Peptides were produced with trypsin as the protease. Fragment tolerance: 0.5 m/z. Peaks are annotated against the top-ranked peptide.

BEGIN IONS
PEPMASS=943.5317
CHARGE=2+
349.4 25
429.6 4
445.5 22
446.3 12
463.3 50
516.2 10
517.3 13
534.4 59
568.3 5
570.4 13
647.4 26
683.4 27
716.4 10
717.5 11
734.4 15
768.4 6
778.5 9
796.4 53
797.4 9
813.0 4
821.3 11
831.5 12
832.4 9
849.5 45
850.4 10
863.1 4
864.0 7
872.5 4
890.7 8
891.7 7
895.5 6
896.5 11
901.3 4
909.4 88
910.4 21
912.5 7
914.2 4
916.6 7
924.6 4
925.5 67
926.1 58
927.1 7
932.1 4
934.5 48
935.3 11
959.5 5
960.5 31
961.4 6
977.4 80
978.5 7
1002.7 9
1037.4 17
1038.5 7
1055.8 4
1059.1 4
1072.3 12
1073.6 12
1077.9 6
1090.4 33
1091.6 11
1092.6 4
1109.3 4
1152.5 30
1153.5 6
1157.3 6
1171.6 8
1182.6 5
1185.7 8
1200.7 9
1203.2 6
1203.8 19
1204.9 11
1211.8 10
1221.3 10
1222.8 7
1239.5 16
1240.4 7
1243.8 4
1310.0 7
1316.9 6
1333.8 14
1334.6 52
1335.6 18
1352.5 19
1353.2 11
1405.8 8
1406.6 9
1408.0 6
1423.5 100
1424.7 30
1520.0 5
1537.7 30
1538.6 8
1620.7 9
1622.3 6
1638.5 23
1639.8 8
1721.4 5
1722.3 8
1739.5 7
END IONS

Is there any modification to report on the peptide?
None to report.

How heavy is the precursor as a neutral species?
Multiplying (m/z − 1.00728) by 2 gives a neutral mass of 1885.049 Da.

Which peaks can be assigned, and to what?
b13 (1423.5); b8 (909.4); y9 (977.4); y5 (534.4); b7 (796.4); b12-H2O (1334.6); y4 (463.3); p-H2O++ (934.5); y8 (849.5); y10 (1090.4); b14 (1537.7); b13 13C (1424.7); b10 (1152.5); b6 (683.4); y6 (647.4); b8 13C (910.4); y11 (1203.8); b12 (1352.5); b9 (1037.4); b11 (1239.5); y7 (734.4); y5-NH3 (517.3); b5 (570.4); y10-NH3 (1073.6); y11 13C (1204.9); y10 13C (1091.6); y8 13C (850.4); y5-H2O (516.2); y7-H2O (716.4); b13-NH3 (1406.6); b15-H2O (1620.7); b7 13C (797.4); b7-H2O (778.5); y15-H2O (1639.8); b13-H2O (1405.8); b14 13C (1538.6); y9 13C (978.5); b9 13C (1038.5); b11-NH3 (1222.8); b11 13C (1240.4); a7 (768.4); b10 13C (1153.5); b14-H2O (1520.0); y9-H2O (959.5)

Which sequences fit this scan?
DLLDLLLIQDSIANTTK
Probability correct: 0.99
Other candidates: n/a

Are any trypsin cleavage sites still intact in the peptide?
The peptide contains none.